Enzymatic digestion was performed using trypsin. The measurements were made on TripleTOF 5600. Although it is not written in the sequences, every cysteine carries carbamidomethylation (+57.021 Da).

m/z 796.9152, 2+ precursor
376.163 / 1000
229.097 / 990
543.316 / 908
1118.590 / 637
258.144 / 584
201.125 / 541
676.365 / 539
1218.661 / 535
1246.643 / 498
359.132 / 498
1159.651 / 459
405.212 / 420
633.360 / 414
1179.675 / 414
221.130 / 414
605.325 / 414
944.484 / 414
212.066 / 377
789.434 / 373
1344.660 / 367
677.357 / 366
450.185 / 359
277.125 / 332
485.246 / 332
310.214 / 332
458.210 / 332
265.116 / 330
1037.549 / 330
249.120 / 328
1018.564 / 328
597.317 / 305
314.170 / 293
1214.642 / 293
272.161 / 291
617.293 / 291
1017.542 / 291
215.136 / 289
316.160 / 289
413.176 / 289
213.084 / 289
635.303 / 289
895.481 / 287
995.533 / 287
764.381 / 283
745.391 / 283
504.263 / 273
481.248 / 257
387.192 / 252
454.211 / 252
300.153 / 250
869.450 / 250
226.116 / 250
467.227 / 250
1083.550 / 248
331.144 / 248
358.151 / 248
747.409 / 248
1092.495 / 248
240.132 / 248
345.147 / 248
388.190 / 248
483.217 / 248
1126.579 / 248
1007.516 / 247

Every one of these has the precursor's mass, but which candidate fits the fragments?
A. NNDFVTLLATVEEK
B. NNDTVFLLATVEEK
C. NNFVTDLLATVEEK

The peptide is NNFVTDLLATVEEK (C).

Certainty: 99%
Matched peaks: 212.066 = b2-17 | 229.097 = b2 | 258.144 = y2-18 | 272.161 = internal-ATV | 358.151 = b3-18 | 359.132 = b3-17 | 376.163 = b3 | 387.192 = y3-18 | 458.210 = b4-17 | 504.263 = y4 | 605.325 = y5 | 789.434 = y7 | 1017.542 = y9 | 1118.590 = y10